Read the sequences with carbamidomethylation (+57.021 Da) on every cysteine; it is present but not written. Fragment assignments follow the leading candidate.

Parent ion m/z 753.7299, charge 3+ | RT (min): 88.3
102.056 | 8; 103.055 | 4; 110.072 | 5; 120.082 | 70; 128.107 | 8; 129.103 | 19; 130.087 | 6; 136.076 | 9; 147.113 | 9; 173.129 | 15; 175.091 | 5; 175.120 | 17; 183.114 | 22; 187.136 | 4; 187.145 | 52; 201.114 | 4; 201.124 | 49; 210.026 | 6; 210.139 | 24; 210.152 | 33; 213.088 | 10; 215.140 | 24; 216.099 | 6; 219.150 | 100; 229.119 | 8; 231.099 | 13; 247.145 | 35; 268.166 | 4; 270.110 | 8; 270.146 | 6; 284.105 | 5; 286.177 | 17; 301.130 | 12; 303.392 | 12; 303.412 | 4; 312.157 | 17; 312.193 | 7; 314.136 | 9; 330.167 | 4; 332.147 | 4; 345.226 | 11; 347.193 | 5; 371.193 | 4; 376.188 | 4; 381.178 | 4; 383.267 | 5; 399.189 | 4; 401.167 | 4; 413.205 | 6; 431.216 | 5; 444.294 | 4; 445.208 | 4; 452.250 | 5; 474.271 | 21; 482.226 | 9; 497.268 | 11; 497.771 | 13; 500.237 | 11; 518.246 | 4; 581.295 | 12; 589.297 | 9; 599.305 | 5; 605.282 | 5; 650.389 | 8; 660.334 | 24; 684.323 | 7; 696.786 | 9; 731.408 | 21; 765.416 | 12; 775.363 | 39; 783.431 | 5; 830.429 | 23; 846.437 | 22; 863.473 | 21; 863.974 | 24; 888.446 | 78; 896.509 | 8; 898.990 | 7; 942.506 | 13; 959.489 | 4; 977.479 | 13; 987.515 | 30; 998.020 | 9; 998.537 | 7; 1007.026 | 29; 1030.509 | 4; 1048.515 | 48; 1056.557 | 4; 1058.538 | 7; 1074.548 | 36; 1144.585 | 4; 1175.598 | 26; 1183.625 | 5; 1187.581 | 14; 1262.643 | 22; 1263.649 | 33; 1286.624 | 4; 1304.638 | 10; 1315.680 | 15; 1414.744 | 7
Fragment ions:
- 147.11: y1 +K
- 347.19: y3 +AE
- 605.28: y5 +EE
- 830.43: y7 +PK
- 1058.54: y9 +DI
- 1187.58: y10 +E
- 1315.68: y11 +K
- 1414.74: y12 +V
- 863.47: y15++ +PTI
- 898.99: y16++ +A
- 942.51: y17++ +S
- 1007.03: y18++ +E
- 1056.56: y19++ +V
- 247.15: b2 +FV
- 376.19: b3 +E
- 129.10: y1-H2O
- 130.09: y1-NH3
- 330.17: y3-NH3
- 998.02: y18-H2O++
- 445.21: b4-H2O
- 219.15: a2
- 270.15: internal APT
- 312.19: internal PTI
- 684.32: internal PKEEAE
- 102.06: immonium E
- 120.08: immonium F
- 863.97: y15++ iso1
Call: FVESAPTIVKEDIPKEEAEK (confidence 90%)
Calculated monoisotopic mass: 2258.1682 Da; Bonds covered: 13 of 19; Protein: GM03767p (mRpL12, Q9VSR5); Organism: Drosophila melanogaster; Order not fixed by the main ion series: P6-I8, D12-I13, P14-K15, A18-E19

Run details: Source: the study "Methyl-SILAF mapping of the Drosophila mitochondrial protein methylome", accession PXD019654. The sample analysed here came from Drosophila melanogaster. The digesting enzyme was trypsin. Fragmentation: HCD.